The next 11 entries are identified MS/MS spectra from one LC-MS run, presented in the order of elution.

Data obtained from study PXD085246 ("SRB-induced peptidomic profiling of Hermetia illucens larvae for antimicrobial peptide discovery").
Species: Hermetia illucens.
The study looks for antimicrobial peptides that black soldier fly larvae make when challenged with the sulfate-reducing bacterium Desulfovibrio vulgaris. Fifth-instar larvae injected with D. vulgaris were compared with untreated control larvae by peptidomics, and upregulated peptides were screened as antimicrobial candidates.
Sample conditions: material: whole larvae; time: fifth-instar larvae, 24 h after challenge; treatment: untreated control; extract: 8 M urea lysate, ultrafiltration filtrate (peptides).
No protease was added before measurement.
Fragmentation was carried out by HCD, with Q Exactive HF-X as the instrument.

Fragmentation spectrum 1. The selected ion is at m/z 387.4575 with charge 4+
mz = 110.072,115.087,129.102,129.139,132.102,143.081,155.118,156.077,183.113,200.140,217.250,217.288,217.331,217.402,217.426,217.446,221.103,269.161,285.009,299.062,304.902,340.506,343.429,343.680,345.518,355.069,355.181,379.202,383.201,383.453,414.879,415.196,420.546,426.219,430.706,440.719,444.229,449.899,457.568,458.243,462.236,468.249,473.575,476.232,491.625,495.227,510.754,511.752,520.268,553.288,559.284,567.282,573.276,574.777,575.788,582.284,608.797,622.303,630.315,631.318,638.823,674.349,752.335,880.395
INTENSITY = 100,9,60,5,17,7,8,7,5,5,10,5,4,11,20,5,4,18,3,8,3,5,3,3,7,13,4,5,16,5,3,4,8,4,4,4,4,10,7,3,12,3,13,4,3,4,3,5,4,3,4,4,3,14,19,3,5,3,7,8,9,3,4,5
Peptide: KAAKEEREHAQHL
ID confidence: almost certain, 99%
Competing matches: none
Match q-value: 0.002; Protein: Ferritin (HERILL_LOCUS8193, A0A7R8USN4); Observed mass: 1545.801 Da; Stretches of unproven order: E6-H9, A10-Q11
Annotated peaks: [(110.07, "H immonium"), (115.09, "internal AA-CO"), (132.10, "y1"), (143.08, "internal AA"), (183.11, "b2-NH3"), (200.14, "b2"), (269.16, "y2"), (340.51, "y8 3+"), (383.20, "precursor-NH3 4+"), (383.45, "precursor-NH3 4+ M+1"), (415.20, "internal EER"), (426.22, "y10 3+"), (449.90, "y11 3+"), (468.25, "y4"), (473.58, "y12 3+"), (567.28, "b10-NH3 2+"), (574.78, "y9 2+"), (630.32, "y10-NH3 2+"), (631.32, "b11-NH3 2+"), (638.82, "y10 2+"), (674.35, "y11 2+")]

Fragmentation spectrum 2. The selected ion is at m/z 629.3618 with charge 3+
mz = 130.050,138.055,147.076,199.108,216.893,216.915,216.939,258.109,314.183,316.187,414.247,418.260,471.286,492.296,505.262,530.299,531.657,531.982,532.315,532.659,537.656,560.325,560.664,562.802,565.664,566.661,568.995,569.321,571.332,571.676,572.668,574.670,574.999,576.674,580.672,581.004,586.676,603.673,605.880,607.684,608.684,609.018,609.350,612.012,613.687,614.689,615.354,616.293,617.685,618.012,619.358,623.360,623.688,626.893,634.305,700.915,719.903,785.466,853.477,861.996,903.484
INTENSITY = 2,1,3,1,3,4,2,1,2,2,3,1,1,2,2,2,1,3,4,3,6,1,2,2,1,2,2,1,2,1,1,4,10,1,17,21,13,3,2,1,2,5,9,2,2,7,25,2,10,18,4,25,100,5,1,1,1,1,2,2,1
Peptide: ASVRSAVRRLRETKEQ
ID confidence: highly likely, 90%
Competing matches: none
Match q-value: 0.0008; Protein: 60S ribosomal protein L37a (HERILL_LOCUS2935, A0A7R8UFF5); Observed mass: 1885.064 Da; Stretches of unproven order: A1-S2, V3-R4, S5-R8, L10-R11, T13-E15
Annotated peaks: [(130.05, "y1-NH3"), (147.08, "y1"), (258.11, "y2-H2O"), (414.25, "b4"), (492.30, "b9 2+"), (505.26, "y4"), (530.30, "y8 2+"), (576.67, "y14 3+"), (616.29, "y5-H2O"), (623.36, "precursor-H2O 3+"), (623.69, "precursor-NH3 3+"), (626.89, "b11 2+"), (634.31, "y5"), (862.00, "b15-NH3 2+"), (903.48, "y7")]

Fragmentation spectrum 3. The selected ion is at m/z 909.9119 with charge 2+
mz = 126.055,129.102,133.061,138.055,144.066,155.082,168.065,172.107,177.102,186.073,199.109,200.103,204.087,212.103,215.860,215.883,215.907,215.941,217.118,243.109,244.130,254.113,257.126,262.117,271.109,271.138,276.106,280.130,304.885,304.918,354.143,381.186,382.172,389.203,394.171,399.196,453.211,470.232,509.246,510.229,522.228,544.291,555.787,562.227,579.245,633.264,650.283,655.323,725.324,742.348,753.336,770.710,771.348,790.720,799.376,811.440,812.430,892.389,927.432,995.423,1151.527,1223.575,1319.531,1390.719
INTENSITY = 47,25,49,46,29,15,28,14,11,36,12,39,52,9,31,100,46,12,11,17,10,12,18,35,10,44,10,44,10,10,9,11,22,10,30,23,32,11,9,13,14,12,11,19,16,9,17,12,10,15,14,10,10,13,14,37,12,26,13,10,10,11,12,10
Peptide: QAAQAGQSGQGGQAGQGGFN
ID confidence: almost certain, 99%
Competing matches: none
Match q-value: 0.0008; Protein: Uncharacterized protein (HERILL_LOCUS3987, A0A7R8YPZ6); Observed mass: 1817.809 Da; Stretches of unproven order: Q1-A2, G6-Q7, G11-Q13
Annotated peaks: [(133.06, "y1"), (172.11, "a2"), (200.10, "b2"), (243.11, "internal GQG"), (254.11, "b3-NH3"), (257.13, "internal QAG"), (262.12, "y2-H2O"), (271.14, "b3"), (280.13, "y2"), (381.19, "b4-H2O"), (382.17, "b4-NH3"), (394.17, "y4"), (399.20, "b4"), (453.21, "b5-NH3"), (470.23, "b5"), (509.25, "b6-H2O"), (510.23, "b6-NH3"), (522.23, "y5"), (562.23, "y6-NH3"), (579.25, "y6"), (633.26, "y7-NH3"), (650.28, "y7"), (655.32, "b7"), (725.32, "b8-NH3"), (742.35, "b8"), (799.38, "b9"), (892.39, "y10"), (927.43, "b10"), (1151.53, "b13-H2O")]

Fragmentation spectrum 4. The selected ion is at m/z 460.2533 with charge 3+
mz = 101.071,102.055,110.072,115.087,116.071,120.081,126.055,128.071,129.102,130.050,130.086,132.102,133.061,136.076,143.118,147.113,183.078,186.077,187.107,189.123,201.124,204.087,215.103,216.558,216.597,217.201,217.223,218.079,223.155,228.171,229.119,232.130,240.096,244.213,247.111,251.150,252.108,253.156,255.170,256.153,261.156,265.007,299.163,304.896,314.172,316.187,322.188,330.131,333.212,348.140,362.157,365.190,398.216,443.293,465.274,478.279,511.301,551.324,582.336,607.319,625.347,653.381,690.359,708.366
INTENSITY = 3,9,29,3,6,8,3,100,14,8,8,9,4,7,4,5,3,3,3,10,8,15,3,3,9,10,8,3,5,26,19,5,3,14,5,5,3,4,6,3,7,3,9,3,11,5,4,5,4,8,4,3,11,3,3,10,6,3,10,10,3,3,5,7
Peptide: EPRLETAALHNK
ID confidence: almost certain, 99%
Competing matches: none
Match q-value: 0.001; Protein: Succinate dehydrogenase [ubiquinone] iron-sulfur subunit, mitochondrial (HERILL_LOCUS1137, A0A7R8YLR9); Observed mass: 1377.738 Da; Stretches of unproven order: E1-T6
Annotated peaks: [(102.06, "a1"), (110.07, "H immonium"), (129.10, "y1-H2O"), (130.09, "y1-NH3"), (147.11, "y1"), (256.15, "y4 2+"), (261.16, "y2"), (322.19, "internal ALH"), (365.19, "b3-H2O"), (398.22, "y3"), (478.28, "b4-H2O"), (511.30, "y4"), (582.34, "y5"), (607.32, "b5-H2O"), (653.38, "y6"), (708.37, "b6-H2O")]

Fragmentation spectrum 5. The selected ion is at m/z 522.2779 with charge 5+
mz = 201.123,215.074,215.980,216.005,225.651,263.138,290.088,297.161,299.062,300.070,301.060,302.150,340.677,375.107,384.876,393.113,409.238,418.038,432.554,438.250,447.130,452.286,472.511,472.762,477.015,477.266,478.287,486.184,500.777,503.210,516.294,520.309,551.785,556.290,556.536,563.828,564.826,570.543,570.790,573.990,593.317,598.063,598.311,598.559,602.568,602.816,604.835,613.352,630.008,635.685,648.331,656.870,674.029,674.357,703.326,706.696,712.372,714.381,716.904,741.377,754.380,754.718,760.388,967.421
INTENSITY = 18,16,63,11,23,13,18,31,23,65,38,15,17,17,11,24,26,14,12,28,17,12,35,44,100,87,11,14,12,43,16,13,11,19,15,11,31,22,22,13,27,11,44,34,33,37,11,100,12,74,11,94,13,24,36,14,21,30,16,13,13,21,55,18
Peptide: SLKGSDDIRAHDSPKIRSWRPW
ID confidence: almost certain, 99%
Competing matches: none
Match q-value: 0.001; Protein: Myofilin (HERILL_LOCUS15006, A0A7R8V4S6); Observed mass: 2606.353 Da; Stretches of unproven order: S1-L2, I8-H11, I16-R20, P21-W22
Annotated peaks: [(201.12, "b2"), (302.15, "y2"), (409.24, "y9 3+"), (432.55, "b12 3+"), (438.25, "y10 3+"), (478.29, "internal IRAH"), (500.78, "y7 2+"), (564.83, "y8 2+"), (604.84, "y9-NH3 2+"), (613.35, "y9 2+"), (635.69, "y15 3+"), (648.33, "b12 2+"), (656.87, "y10 2+"), (674.03, "y16 3+"), (674.36, "y16 3+ M+1"), (703.33, "b7"), (712.37, "y17 3+"), (714.38, "y11 2+"), (741.38, "y18 3+"), (760.39, "y19 3+")]

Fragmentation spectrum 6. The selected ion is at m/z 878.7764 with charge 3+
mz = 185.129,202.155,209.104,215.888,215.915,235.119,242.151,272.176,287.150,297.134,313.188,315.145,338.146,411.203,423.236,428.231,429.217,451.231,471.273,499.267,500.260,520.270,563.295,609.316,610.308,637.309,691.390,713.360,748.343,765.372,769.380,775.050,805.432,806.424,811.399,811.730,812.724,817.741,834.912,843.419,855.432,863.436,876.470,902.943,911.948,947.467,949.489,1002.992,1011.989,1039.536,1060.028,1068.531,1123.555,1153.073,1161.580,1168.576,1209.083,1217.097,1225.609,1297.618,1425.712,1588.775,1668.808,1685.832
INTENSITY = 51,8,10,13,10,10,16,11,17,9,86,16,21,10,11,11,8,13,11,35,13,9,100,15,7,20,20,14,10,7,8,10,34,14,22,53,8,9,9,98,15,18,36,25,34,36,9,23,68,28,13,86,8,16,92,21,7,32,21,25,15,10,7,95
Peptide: ALQWIEAHPYKEEYANKPQRY
ID confidence: almost certain, 99%
Competing matches: none
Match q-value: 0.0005; Observed mass: 2633.307 Da; Stretches of unproven order: A1-L2, P18-Y21
Annotated peaks: [(185.13, "b2"), (209.10, "internal AH"), (235.12, "internal HP"), (242.15, "internal LQ"), (287.15, "internal QW-CO"), (313.19, "b3"), (315.15, "internal QW"), (338.15, "internal EAH"), (411.20, "internal WIE-H2O"), (428.23, "internal LQW"), (429.22, "internal WIE"), (451.23, "internal IEAH"), (471.27, "a4"), (499.27, "b4"), (520.27, "y8 2+"), (563.30, "y4"), (691.39, "y5"), (713.36, "y11 2+"), (805.43, "y6"), (834.91, "y13-NH3 2+"), (843.42, "y13 2+"), (876.47, "y7"), (902.94, "y14-H2O 2+"), (911.95, "y14 2+"), (947.47, "y15 2+"), (949.49, "b8"), (1002.99, "y16-H2O 2+"), (1011.99, "y16 2+"), (1039.54, "y8"), (1068.53, "y17 2+"), (1161.58, "y18 2+"), (1168.58, "y9"), (1217.10, "y19-NH3 2+"), (1225.61, "y19 2+"), (1297.62, "y10"), (1425.71, "y11"), (1588.78, "y12"), (1668.81, "y13-NH3"), (1685.83, "y13")]

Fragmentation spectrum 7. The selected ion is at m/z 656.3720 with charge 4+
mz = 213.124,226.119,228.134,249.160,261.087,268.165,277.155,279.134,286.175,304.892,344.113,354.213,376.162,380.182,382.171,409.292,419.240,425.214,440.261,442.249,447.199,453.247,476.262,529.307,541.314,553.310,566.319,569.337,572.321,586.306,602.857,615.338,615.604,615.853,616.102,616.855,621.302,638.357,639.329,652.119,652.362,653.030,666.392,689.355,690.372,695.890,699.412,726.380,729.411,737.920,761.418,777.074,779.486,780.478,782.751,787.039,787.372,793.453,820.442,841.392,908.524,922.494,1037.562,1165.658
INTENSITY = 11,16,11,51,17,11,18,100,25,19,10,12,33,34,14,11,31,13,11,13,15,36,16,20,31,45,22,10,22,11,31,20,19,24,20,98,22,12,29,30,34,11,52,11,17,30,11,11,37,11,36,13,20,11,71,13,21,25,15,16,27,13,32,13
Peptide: VRALEWIRAHPQKEELIKSRY
ID confidence: highly likely, 90%
Competing matches: none
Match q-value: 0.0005; Protein: Uncharacterized protein (HERILL_LOCUS5471, A0A7R8UKB6); Observed mass: 2621.459 Da; Stretches of unproven order: V1-E5, W6-H10, P11-Q12, S19-Y21
Annotated peaks: [(277.16, "y4 2+"), (354.21, "internal PQK"), (425.21, "y3"), (529.31, "b13 3+"), (553.31, "y4"), (569.34, "b5"), (572.32, "b14 3+"), (615.34, "b15 3+"), (616.86, "b10 2+"), (638.36, "y10-H2O 2+"), (652.12, "precursor-NH3 4+"), (653.03, "b16 3+"), (666.39, "y5"), (695.89, "y11 2+"), (729.41, "b12 2+"), (779.49, "y6"), (793.45, "b13 2+"), (908.52, "y7"), (922.49, "b15 2+"), (1037.56, "y8"), (1165.66, "y9")]

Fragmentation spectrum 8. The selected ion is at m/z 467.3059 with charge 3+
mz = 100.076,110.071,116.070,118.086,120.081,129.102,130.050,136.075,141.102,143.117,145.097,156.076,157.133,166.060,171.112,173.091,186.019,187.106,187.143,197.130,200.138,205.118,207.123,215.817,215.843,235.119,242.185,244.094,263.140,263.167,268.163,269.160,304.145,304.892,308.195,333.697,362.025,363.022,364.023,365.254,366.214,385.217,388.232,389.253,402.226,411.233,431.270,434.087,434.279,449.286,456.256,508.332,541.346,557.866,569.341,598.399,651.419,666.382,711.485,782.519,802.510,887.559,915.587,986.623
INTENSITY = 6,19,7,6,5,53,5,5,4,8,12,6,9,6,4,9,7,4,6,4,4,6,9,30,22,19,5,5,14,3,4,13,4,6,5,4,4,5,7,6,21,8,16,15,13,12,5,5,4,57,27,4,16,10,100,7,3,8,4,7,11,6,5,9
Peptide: ATLKAISIRLKSV
ID confidence: highly likely, 90%
Competing matches: none
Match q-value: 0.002; Protein: ATP synthase subunit gamma (HERILL_LOCUS341, A0A7R8UA68); Observed mass: 1398.896 Da; Stretches of unproven order: A1-T2, S7-K11
Annotated peaks: [(100.08, "y1-H2O"), (118.09, "y1"), (145.10, "a2"), (173.09, "b2"), (187.11, "y2-H2O"), (205.12, "y2"), (268.16, "b3-H2O"), (557.87, "y10 2+"), (598.40, "b6"), (802.51, "y7"), (915.59, "y8"), (986.62, "y9")]

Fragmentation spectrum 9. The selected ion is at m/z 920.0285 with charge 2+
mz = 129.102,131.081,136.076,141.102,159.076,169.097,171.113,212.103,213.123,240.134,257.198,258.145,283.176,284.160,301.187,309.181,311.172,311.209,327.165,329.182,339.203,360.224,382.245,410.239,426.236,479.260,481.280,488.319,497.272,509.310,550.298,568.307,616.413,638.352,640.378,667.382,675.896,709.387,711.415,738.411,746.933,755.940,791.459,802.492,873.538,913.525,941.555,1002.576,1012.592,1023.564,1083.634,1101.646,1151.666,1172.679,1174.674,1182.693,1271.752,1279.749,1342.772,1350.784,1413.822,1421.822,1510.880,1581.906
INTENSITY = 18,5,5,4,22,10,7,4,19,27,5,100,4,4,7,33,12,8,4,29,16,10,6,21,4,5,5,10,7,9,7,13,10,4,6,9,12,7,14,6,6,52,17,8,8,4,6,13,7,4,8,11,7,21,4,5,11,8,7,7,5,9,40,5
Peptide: SAVAPAAVAVEAWKKKAAA
ID confidence: almost certain, 99%
Competing matches: none
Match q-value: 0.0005; Protein: Cuticle protein 16.5 (HERILL_LOCUS4692, A0A7R8UJA8); Observed mass: 1838.042 Da; Stretches of unproven order: S1-A2, K16-A19
Annotated peaks: [(131.08, "a2"), (141.10, "internal AP-CO"), (159.08, "b2"), (169.10, "internal AP"), (171.11, "internal AV"), (240.13, "b3-H2O"), (257.20, "internal KK"), (258.15, "b3"), (301.19, "a4"), (311.17, "b4-H2O"), (329.18, "b4"), (339.20, "internal AVAP"), (360.22, "y4"), (410.24, "internal PAAVA"), (426.24, "b5"), (479.26, "b6-H2O"), (488.32, "y5"), (497.27, "b6"), (509.31, "internal PAAVAV"), (550.30, "b7-H2O"), (568.31, "b7"), (616.41, "y6"), (667.38, "b8"), (738.41, "b9"), (746.93, "y15-H2O 2+"), (755.94, "y15 2+"), (791.46, "y16 2+"), (802.49, "y7"), (873.54, "y8"), (1002.58, "y9"), (1083.63, "y10-H2O"), (1101.65, "y10"), (1172.68, "y11"), (1271.75, "y12"), (1342.77, "y13"), (1413.82, "y14"), (1510.88, "y15"), (1581.91, "y16")]

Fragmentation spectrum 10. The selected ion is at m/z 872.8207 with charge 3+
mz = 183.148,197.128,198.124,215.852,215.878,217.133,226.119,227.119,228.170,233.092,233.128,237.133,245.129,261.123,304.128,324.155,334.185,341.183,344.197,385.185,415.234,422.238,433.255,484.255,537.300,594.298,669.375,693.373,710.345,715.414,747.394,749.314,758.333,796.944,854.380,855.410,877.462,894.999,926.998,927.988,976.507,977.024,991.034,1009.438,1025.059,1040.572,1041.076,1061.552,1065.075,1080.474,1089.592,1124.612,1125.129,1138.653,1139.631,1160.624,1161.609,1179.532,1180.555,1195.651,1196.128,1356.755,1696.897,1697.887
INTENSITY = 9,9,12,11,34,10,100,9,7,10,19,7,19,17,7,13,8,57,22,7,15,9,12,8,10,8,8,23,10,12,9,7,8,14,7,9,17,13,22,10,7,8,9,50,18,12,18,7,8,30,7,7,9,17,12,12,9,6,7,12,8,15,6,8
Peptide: KVPYPVHVPVDRPYPVHVPVPQP
ID confidence: highly likely, 90%
Competing matches: none
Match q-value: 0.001; Protein: Uncharacterized protein (HERILL_LOCUS8358, A0A7R8URQ8); Observed mass: 2615.440 Da; Stretches of unproven order: K1-V2, P3-Y4, P5-V8, P9-D11, R12-H17, P19-V20, P21-P23
Annotated peaks: [(226.12, "y2-H2O"), (228.17, "b2"), (324.16, "y3-NH3"), (341.18, "y3"), (422.24, "y4-H2O"), (537.30, "y5"), (693.37, "y12 2+"), (991.03, "b17 2+"), (1040.57, "b18 2+"), (1041.08, "b18 2+ M+1"), (1065.08, "y19 2+"), (1138.65, "b20 2+"), (1696.90, "y15"), (1697.89, "y15 M+1")]

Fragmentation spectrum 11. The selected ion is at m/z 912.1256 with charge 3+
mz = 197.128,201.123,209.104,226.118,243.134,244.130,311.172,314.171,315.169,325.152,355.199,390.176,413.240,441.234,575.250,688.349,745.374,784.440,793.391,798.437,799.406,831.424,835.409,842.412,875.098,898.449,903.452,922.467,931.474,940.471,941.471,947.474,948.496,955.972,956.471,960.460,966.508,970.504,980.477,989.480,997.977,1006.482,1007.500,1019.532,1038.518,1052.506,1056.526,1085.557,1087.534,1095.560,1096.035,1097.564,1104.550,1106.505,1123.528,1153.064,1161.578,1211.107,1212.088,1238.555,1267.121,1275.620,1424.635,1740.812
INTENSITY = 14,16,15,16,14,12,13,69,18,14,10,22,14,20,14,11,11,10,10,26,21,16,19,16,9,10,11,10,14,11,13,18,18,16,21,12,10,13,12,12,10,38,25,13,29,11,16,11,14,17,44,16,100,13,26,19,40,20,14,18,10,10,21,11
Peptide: ALEVNPVTGLTSKWDYENNRWKN
ID confidence: almost certain, 99%
Competing matches: none
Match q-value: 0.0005; Protein: Cytochrome c oxidase subunit 4 (HERILL_LOCUS9041, A0A7R8USJ3); Observed mass: 2733.355 Da; Stretches of unproven order: A1-L2, P6-V7, G9-L10, T11-K13, N18-N23
Annotated peaks: [(197.13, "internal PV"), (201.12, "internal VT"), (243.13, "internal LE"), (244.13, "y2-NH3"), (311.17, "internal VNP"), (314.17, "b3"), (355.20, "internal PVTG"), (413.24, "b4"), (831.42, "y6"), (955.97, "y15 2+"), (956.47, "y15 2+ M+1"), (960.46, "y7"), (997.98, "y16-NH3 2+"), (1006.48, "y16 2+"), (1096.04, "y18-NH3 2+"), (1104.55, "y18 2+"), (1106.51, "y8-NH3"), (1123.53, "y8"), (1153.06, "y19-NH3 2+"), (1161.58, "y19 2+"), (1211.11, "y20 2+"), (1238.56, "y9"), (1267.12, "y21-NH3 2+"), (1275.62, "y21 2+"), (1424.64, "y10"), (1740.81, "y13")]